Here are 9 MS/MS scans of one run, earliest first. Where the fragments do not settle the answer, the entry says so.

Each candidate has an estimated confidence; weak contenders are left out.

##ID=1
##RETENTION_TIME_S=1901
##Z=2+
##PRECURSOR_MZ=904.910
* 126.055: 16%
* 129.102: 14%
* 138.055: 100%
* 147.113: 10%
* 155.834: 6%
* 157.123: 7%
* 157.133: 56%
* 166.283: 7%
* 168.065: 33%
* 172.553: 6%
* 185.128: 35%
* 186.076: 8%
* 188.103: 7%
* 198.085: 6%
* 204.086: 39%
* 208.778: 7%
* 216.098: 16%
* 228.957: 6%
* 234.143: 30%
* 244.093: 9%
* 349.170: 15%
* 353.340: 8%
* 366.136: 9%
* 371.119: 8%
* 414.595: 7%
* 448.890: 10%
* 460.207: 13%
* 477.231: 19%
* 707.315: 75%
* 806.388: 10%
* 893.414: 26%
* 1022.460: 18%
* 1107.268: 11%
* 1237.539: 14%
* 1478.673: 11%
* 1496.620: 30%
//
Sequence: ALQSGN(+0.98)SQESVTEQDSK
How sure: fairly confident
Not ruled out: ALQ(+0.98)SGNSQESVTEQDSK (doubtful)
The peaks do not settle the modification site.
Explained intensity: 58% | Neutral mass: 1807.805 Da
Peak identities (best match): 129.102 -> y1-H2O; 147.113 -> y1; 157.133 -> a2; 185.128 -> b2; 188.103 -> int QS-CO; 198.085 -> int QS-H2O; 216.098 -> int QS; 234.143 -> y2; 244.093 -> int QD; 349.170 -> y3; 460.207 -> y4-NH3; 477.231 -> y4; 707.315 -> y6; 806.388 -> y7; 893.414 -> y8; 1022.460 -> y9; 1237.539 -> y11; 1496.620 -> y14

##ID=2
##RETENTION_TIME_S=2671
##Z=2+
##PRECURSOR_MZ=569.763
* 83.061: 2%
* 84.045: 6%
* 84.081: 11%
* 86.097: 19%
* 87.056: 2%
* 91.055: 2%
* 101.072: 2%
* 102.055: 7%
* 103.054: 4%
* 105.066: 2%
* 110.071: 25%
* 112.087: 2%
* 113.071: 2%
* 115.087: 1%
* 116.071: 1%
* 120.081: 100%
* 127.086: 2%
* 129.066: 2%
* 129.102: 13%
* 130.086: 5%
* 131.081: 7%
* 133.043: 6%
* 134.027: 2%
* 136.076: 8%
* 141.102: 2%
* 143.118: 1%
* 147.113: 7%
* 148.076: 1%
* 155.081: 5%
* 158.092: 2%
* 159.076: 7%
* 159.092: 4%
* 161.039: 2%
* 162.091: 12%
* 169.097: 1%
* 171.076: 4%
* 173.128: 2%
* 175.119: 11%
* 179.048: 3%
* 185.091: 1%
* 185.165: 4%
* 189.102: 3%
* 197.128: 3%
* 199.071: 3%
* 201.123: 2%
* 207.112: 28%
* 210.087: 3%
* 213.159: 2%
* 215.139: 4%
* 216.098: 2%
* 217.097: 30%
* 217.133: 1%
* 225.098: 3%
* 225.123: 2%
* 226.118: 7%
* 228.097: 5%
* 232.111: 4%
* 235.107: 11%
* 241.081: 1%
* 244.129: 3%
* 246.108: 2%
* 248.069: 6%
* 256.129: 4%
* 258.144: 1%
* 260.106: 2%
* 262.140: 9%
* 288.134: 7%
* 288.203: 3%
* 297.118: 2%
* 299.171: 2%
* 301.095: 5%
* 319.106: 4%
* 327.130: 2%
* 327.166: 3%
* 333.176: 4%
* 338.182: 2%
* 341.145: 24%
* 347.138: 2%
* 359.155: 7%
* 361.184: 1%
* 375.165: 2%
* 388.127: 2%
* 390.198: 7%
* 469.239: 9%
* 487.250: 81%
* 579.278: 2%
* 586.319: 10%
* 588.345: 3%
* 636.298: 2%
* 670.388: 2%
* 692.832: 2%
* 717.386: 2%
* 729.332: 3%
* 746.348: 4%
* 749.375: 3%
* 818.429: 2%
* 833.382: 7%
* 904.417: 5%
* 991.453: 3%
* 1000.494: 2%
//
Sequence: FSASC(+57.02)VPGADK
How sure: confident
Explained intensity: 68% | Neutral mass: 1137.511 Da
Peak identities: 84.081 -> imm K-NH3; 101.072 -> int GA-CO; 120.081 -> imm F; 127.086 -> int PG-CO; 129.066 -> int GA; 129.102 -> y1-H2O; 130.086 -> y1-NH3; 131.081 -> int SA-CO; 133.043 -> imm C(cam); 147.113 -> y1; 155.081 -> int PG; 159.076 -> int SA; 197.128 -> int VP; 207.112 -> a2; 217.097 -> b2-H2O; 226.118 -> int PGA; 228.097 -> int SAS-H2O; 232.111 -> int C(+57.02)V-CO; 235.107 -> b2; 244.129 -> y5 2+; 246.108 -> int SAS; 248.069 -> int SC(+57.02); 260.106 -> int C(+57.02)V; 262.140 -> y2; 288.134 -> b3-H2O; 301.095 -> int ASC(+57.02)-H2O; 319.106 -> int ASC(+57.02); 333.176 -> y3; 341.145 -> int PGAD; 347.138 -> int SC(+57.02)V; 375.165 -> b4-H2O; 390.198 -> y4; 469.239 -> y5-H2O; 487.250 -> y5; 586.319 -> y6; 746.348 -> y7; 833.382 -> y8; 904.417 -> y9; 991.453 -> y10

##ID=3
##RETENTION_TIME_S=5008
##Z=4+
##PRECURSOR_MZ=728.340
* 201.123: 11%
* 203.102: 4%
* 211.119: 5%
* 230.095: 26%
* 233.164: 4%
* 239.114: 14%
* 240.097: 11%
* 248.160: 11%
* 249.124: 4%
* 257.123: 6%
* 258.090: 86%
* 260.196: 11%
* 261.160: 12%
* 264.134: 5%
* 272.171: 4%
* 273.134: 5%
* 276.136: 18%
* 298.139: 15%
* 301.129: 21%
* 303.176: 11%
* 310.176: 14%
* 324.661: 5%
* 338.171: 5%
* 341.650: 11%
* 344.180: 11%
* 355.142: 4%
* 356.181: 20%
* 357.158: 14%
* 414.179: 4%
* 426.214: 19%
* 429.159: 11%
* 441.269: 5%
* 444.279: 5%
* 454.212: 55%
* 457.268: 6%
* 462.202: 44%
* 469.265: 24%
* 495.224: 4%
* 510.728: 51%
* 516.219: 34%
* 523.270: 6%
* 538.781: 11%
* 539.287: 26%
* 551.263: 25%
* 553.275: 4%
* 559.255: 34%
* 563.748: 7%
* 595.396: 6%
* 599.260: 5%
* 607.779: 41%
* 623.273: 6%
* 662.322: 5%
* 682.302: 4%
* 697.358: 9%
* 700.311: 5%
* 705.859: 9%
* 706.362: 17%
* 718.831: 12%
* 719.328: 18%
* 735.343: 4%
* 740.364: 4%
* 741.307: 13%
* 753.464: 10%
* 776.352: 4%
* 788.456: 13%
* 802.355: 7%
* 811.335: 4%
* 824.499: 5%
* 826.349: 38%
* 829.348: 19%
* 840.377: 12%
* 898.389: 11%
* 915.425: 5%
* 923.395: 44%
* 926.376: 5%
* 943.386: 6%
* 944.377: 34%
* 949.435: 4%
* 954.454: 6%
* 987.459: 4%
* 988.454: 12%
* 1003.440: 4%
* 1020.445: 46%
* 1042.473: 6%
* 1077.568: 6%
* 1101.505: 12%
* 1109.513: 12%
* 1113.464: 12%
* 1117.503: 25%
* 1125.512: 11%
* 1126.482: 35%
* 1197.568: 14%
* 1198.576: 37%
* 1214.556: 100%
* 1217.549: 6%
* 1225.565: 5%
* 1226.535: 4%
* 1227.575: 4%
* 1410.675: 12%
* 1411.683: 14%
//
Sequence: HYTNPSQDVTVPC(+57.02)PVPPPPPC(+57.02)C(+57.02)HPR picked at isotope +1
How sure: tentative
Not ruled out: HYTNPSQ(+0.98)DVTVPC(+57.02)PVPPPPPC(+57.02)C(+57.02)HPR (tentative)
The 1 Da shift has two readings: isotope or deamidation.
Neutral mass: 2909.331 Da (M+1 peak)
Peak identities (best match): 201.123 -> int VT; 230.095 -> int PC(+57.02)-CO; 258.090 -> int PC(+57.02); 272.171 -> y2; 273.134 -> a2; 301.129 -> b2; 341.650 -> b6-H2O 2+; 355.142 -> int PC(+57.02)P; 357.158 -> int VPC(+57.02); 454.212 -> int VPC(+57.02)P; 462.202 -> y7 2+; 510.728 -> y8 2+; 516.219 -> b4; 551.263 -> int PC(+57.02)PVP; 559.255 -> y9 2+; 563.748 -> b10-NH3 2+; 599.260 -> y10-NH3 2+; 607.779 -> y10 2+; 682.302 -> b6-H2O; 700.311 -> b6; 811.335 -> b7-NH3; 826.349 -> y6; 923.395 -> y7; 943.386 -> b8; 1020.445 -> y8; 1117.503 -> y9; 1126.482 -> b10-NH3; 1197.568 -> y21 2+; 1214.556 -> y10; 1410.675 -> y12; 1411.683 -> y12 13C

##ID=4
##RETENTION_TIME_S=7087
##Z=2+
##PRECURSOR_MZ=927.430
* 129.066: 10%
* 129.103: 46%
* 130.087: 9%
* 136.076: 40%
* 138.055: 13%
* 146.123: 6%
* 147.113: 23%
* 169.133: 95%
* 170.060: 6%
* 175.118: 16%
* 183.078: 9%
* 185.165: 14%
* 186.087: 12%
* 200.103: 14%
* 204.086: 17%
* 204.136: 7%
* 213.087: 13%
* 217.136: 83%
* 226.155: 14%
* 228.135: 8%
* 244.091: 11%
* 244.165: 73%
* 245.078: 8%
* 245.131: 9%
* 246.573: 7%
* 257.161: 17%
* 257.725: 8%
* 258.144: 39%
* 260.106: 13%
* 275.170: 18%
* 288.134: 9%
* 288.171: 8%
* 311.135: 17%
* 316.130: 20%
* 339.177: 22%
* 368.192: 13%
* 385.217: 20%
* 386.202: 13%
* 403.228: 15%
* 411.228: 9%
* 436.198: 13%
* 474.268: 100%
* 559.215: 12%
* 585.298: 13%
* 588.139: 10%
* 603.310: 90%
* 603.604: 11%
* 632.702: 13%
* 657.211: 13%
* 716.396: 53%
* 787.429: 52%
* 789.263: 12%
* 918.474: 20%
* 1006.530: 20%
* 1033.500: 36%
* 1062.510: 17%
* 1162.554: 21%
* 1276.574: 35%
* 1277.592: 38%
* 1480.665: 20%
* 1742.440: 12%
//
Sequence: LMQGFNEDMAIEAQQK picked at isotope +1
How sure: fairly confident
Explained intensity: 56% | Neutral mass: 1852.845 Da (M+1 peak)
Peak identities: 129.103 -> y1-H2O; 130.087 -> y1-NH3; 147.113 -> y1; 186.087 -> int QG; 200.103 -> int AQ; 217.136 -> a2; 244.091 -> int NE; 245.078 -> int ED; 245.131 -> b2; 257.161 -> y2-H2O; 258.144 -> y2-NH3; 260.106 -> int MQ; 275.170 -> y2; 385.217 -> y3-H2O; 386.202 -> y3-NH3; 403.228 -> y3; 474.268 -> y4; 585.298 -> y5-H2O; 603.310 -> y5; 716.396 -> y6; 787.429 -> y7; 918.474 -> y8; 1033.500 -> y9; 1162.554 -> y10; 1276.574 -> y11; 1480.665 -> y13

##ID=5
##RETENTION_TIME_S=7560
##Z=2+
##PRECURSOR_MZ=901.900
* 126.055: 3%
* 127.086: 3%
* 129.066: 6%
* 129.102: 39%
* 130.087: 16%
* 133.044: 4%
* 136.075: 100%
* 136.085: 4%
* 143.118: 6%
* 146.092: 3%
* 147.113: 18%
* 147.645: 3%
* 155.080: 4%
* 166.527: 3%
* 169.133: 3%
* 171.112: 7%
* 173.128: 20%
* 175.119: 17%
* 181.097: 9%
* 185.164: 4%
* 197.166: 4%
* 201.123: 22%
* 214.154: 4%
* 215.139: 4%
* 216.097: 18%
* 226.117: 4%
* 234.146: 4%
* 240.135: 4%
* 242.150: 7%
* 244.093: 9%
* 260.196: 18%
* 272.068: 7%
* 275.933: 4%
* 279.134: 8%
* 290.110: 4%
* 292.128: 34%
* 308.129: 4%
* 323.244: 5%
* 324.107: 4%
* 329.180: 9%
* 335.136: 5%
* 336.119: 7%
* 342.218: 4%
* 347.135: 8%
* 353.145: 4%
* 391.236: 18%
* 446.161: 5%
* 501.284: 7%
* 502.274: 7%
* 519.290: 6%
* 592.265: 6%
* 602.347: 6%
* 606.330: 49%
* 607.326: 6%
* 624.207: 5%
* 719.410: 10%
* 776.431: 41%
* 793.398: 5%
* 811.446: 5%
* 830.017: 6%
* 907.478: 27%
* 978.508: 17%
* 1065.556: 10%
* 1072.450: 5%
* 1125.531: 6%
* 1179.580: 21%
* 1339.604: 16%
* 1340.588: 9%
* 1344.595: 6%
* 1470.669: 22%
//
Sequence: GDYQC(+57.02)NSAMGISQMLK
How sure: confident
Explained intensity: 71% | Neutral mass: 1801.785 Da
Peak identities: 129.102 -> y1-H2O; 130.087 -> y1-NH3; 133.044 -> imm C(cam); 136.075 -> imm Y; 143.118 -> int GI-CO; 147.113 -> y1; 171.112 -> int GI; 173.128 -> int IS-CO; 201.123 -> int IS; 216.097 -> int SQ; 260.196 -> y2; 292.128 -> int YQ; 329.180 -> int ISQ; 336.119 -> b3; 347.135 -> int SQM; 391.236 -> y3; 446.161 -> b4-H2O; 501.284 -> y4-H2O; 502.274 -> y4-NH3; 519.290 -> y4; 606.330 -> y5; 624.207 -> b5; 719.410 -> y6; 776.431 -> y7; 907.478 -> y8; 978.508 -> y9; 1065.556 -> y10; 1179.580 -> y11; 1339.604 -> y12

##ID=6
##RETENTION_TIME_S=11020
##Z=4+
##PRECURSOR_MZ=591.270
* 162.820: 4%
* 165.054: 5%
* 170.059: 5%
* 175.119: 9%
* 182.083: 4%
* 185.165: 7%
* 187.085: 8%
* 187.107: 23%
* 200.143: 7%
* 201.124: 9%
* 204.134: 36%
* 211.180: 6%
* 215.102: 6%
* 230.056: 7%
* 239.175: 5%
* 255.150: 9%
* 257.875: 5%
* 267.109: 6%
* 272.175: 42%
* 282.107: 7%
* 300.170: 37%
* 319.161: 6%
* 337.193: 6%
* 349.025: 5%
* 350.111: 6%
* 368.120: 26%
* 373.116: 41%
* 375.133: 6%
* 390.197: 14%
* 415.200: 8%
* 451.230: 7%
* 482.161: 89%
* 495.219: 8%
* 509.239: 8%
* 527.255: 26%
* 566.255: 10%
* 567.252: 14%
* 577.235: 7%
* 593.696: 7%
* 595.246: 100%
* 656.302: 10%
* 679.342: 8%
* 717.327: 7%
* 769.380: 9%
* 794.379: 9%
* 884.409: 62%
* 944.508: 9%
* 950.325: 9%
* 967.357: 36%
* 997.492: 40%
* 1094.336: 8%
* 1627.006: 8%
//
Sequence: DDHNLPC(+57.02)DVIWLDIEHADGK
How sure: fairly confident
Explained intensity: 79% | Neutral mass: 2361.051 Da
Peak identities: 187.107 -> y2-NH3; 204.134 -> y2; 215.102 -> int DV; 267.109 -> int EH; 272.175 -> int IW-CO; 300.170 -> int IW; 319.161 -> y3; 350.111 -> b3-H2O; 368.120 -> b3; 373.116 -> int PC(+57.02)D; 375.133 -> int C(+57.02)DV; 390.197 -> y4; 415.200 -> int WLD; 451.230 -> int IEHA; 482.161 -> b4; 495.219 -> int DIEH; 527.255 -> y5; 567.252 -> a5; 577.235 -> b5-H2O; 595.246 -> b5; 656.302 -> y6; 769.380 -> y7; 884.409 -> y8; 950.325 -> b8-NH3; 967.357 -> b8; 997.492 -> y9

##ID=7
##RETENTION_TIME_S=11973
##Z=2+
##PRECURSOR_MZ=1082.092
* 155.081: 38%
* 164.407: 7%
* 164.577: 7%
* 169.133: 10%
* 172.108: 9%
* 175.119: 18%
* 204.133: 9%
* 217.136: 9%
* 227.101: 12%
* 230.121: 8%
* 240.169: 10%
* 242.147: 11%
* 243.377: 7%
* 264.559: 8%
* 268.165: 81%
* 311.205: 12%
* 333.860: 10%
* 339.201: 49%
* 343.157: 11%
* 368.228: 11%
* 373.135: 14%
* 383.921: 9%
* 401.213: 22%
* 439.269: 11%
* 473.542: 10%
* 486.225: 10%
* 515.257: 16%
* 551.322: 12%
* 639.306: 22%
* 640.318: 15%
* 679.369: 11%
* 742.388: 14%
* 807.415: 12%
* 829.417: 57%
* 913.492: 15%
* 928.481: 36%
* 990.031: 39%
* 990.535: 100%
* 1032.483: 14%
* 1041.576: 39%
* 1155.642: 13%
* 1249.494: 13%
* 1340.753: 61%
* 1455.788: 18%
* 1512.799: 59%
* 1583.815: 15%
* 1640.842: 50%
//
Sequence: AIPGLAGAGN(+0.98)SVLLVSNLNPER
How sure: confident
Explained intensity: 62% | Neutral mass: 2162.169 Da
Peak identities: 155.081 -> int PG; 175.119 -> y1; 227.101 -> int PE; 242.147 -> int GLA; 268.165 -> int IPG; 311.205 -> a4; 339.201 -> b4; 401.213 -> y3; 515.257 -> y4; 742.388 -> y6; 829.417 -> y7; 928.481 -> y8; 990.031 -> y20 2+; 1041.576 -> y9; 1340.753 -> y12; 1455.788 -> y13; 1512.799 -> y14; 1583.815 -> y15; 1640.842 -> y16

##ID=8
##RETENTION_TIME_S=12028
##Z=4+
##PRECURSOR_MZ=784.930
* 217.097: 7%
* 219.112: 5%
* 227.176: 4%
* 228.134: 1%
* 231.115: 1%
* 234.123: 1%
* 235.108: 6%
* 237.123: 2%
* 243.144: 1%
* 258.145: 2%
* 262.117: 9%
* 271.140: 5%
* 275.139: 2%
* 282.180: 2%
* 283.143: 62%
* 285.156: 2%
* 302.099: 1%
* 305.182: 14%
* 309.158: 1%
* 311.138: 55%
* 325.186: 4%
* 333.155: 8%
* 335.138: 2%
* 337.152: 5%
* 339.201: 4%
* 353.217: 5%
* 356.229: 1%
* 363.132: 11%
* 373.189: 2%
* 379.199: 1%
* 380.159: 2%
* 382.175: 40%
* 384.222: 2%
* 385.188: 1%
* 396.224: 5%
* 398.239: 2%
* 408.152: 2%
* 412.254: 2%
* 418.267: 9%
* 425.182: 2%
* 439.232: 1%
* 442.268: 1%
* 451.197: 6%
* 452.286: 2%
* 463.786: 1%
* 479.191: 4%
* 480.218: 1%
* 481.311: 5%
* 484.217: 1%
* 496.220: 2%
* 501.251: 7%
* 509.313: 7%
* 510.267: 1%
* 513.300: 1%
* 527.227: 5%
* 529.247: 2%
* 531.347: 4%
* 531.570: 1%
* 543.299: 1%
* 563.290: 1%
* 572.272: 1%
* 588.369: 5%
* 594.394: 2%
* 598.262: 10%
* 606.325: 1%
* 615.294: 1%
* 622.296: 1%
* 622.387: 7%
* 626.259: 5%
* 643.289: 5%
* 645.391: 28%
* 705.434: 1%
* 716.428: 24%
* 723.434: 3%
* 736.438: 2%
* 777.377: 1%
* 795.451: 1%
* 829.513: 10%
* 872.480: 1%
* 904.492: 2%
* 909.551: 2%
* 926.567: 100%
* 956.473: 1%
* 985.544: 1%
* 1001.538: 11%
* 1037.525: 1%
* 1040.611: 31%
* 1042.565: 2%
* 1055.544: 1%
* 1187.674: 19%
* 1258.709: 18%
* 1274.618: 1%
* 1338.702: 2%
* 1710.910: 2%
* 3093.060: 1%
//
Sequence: (+42.01)-ELFPC(+57.02)LRHFGLRFYAFNPLAGGLLTGK
How sure: fairly confident
Explained intensity: 72% | Neutral mass: 3135.691 Da
Peak identities: 219.112 -> int AF; 227.176 -> int LL; 228.134 -> int GGL; 234.123 -> int FN-CO; 235.108 -> int YA; 262.117 -> int FN; 282.180 -> int PLA; 283.143 -> int FY-CO; 305.182 -> y3; 311.138 -> int FY; 325.186 -> int NPL; 333.155 -> int AFN; 339.201 -> int PLAG; 382.175 -> int FYA; 396.224 -> int NPLA; 418.267 -> y4; 463.786 -> y10 2+; 496.220 -> int YAFN; 529.247 -> int FYAF; 531.347 -> y5; 588.369 -> y6; 645.391 -> y7; 716.428 -> y8; 829.513 -> y9; 926.567 -> y10; 1040.611 -> y11; 1187.674 -> y12; 1258.709 -> y13

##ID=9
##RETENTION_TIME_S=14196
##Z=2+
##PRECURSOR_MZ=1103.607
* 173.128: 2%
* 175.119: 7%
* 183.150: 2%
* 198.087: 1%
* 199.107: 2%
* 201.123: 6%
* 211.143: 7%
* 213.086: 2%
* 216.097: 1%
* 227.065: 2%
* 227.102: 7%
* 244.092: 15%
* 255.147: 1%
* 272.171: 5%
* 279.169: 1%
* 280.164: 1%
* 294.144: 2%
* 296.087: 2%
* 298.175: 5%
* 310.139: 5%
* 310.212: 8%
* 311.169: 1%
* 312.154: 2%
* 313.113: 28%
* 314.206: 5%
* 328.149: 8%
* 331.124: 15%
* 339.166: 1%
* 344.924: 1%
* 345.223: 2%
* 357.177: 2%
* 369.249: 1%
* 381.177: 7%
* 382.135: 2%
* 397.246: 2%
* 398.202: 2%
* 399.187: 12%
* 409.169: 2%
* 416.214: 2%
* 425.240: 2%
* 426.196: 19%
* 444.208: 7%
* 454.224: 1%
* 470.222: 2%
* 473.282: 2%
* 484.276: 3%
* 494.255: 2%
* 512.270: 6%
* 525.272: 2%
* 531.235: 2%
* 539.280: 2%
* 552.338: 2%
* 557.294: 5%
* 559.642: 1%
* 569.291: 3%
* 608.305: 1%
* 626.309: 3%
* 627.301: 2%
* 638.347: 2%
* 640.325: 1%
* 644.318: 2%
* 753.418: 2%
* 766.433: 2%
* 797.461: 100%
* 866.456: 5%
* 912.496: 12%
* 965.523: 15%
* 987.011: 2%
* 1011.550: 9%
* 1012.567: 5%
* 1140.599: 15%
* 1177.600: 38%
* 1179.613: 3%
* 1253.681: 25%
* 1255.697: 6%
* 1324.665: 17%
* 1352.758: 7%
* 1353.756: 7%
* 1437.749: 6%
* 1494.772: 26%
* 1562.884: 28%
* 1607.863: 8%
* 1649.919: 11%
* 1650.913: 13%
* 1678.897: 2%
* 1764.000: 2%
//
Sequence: N(+0.98)QSLLSPLVLEVDPNIQAVR
How sure: leaning
Not ruled out: NQ(+0.98)SLLSPLVLEVDPNIQAVR (doubtful)
The peaks do not settle the modification site.
Neutral mass: 2205.199 Da
Peak identities (best match): 173.128 -> int SL-CO; 175.119 -> y1; 183.150 -> int PL-CO; 201.123 -> int SL; 211.143 -> int PL; 213.086 -> int DP; 216.097 -> a2; 227.065 -> b2-NH3; 244.092 -> b2; 280.164 -> int LSP-H2O; 298.175 -> int LSP; 310.212 -> int PLV; 312.154 -> int VDP; 313.113 -> b3-H2O; 314.206 -> int SLL; 331.124 -> b3; 345.223 -> y3; 397.246 -> int SPLV; 416.214 -> a4; 426.196 -> b4-H2O; 444.208 -> b4; 473.282 -> y4; 539.280 -> b5-H2O; 552.338 -> int PLVLE; 557.294 -> b5; 626.309 -> b6-H2O; 627.301 -> b6-NH3; 644.318 -> b6; 797.461 -> y7; 912.496 -> y8; 1011.550 -> y9; 1140.599 -> y10; 1253.681 -> y11; 1352.758 -> y12; 1353.756 -> y12 13C; 1562.884 -> y14; 1649.919 -> y15; 1650.913 -> y15 13C

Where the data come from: The analysed material came from Homo sapiens. Fragmentation was done with HCD.